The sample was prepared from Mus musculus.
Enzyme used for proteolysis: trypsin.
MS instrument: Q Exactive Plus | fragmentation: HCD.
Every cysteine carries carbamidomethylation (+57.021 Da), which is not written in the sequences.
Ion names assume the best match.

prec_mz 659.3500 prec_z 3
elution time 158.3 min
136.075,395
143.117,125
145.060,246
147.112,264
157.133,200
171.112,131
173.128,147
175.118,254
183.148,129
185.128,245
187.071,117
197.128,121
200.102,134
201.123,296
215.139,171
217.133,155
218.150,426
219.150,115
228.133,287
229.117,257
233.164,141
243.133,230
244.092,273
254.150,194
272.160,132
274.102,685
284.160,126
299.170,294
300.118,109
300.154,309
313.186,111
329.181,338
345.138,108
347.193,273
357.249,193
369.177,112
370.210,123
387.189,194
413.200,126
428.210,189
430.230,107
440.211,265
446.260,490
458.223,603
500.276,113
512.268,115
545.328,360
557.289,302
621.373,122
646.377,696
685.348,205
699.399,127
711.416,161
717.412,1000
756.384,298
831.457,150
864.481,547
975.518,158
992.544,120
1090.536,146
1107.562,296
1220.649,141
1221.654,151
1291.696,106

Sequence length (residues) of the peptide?
The peptide is 19 residues long.

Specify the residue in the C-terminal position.
Lysine (K)

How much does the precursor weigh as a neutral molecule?
Evaluating 3 × (m/z − 1.00728) gives 1975.028 Da.

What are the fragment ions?
  147.11 y1
  218.15 y2
  347.19 y3
  446.26 y4
  545.33 y5
  646.38 y6
  717.41 y7
  864.48 y8
  992.54 y9
  1107.56 y10
  1220.65 y11
  1291.70 y12
  145.06 b2
  274.10 b3
  387.19 b4
  458.22 b5
  557.29 b6
  685.35 b7
  756.38 b8
  201.12 y2-NH3
  329.18 y3-H2O
  699.40 y7-H2O
  975.52 y9-NH3
  1090.54 y10-NH3
  369.18 b4-H2O
  440.21 b5-H2O
  430.23 a5
  143.12 internal AV-CO
  157.13 internal LA-CO
  171.11 internal AV
  185.13 internal LA
  187.07 internal GE
  200.10 internal QA
  215.14 internal EL-CO
  228.13 internal VQ
  229.12 internal LD
  243.13 internal EL
  244.09 internal DQ
  254.15 internal ATV-H2O
  272.16 internal ATV
  299.17 internal AVQ
  300.15 internal GEL
  313.19 internal QAL
  370.21 internal AVQA
  428.21 internal QALD
  1221.65 y11 iso1

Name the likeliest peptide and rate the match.
SGELAVQALDQFATVVEAK (99%)